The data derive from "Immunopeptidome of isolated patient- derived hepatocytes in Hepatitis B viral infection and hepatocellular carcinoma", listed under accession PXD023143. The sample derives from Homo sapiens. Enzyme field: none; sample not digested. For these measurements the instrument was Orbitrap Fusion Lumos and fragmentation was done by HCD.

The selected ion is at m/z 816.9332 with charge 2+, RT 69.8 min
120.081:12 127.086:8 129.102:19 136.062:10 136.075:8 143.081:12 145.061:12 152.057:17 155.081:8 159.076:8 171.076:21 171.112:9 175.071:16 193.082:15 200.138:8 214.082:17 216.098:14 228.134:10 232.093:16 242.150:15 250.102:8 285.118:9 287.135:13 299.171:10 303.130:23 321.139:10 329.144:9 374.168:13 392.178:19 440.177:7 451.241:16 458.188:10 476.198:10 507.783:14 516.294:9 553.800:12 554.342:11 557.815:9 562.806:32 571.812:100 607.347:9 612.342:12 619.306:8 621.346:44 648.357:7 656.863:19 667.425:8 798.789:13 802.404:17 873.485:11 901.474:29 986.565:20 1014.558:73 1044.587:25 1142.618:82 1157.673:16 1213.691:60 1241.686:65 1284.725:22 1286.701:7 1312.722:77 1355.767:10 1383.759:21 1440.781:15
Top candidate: TGSTEIGRVIQVAAGSS - near certain, 99%
Molecular formula: C67H117N21O26
Calculated mass: 1631.8479 Da
Mass error: +2.4 ppm
Explained intensity: 84%
Cleavages seen: 12 of 16
From protein: Aldehyde dehydrogenase, mitochondrial (ALDH2, P05091)
Protein positions: 261-277
Organism: Homo sapiens
Precursor neutral mass: 1631.852 Da
Order taken from the database: T1-G2, S3-T4, G7-R8
Peak labels:
571.812: b(11)^2
1142.618: b(11)
1312.722: b(13)
1014.558: b(10)
1241.686: b(12)
1213.691: a(12)
621.346: b(12)^2
562.806: b(11)-18^2
901.474: b(9)
1044.587: y(11)
303.130: y(4)-18
1284.725: a(13)
1383.759: b(14)
986.565: a(10)
392.178: y(5)
656.863: b(13)^2
802.404: b(8)
175.071: y(2)-18
232.093: y(3)-18
1157.673: y(12)
451.241: b(9)^2
1440.781: b(15)
193.082: y(2)
242.150: IQ internal
507.783: b(10)^2
216.098: AGS internal
374.168: y(5)-18
287.135: AAGS internal
612.342: b(12)-18^2
145.061: GS internal
143.081: AA internal
873.485: a(9)
299.171: QVA internal
321.139: y(4)
476.198: b(5)
228.134: QV internal
1355.767: a(14)
458.188: b(5)-18
329.144: b(4)-18
171.112: IG internal
200.138: QV-28 internal
250.102: y(3)
159.076: b(2)
619.306: y(7)
648.357: b(13)-17^2
1286.701: y(13)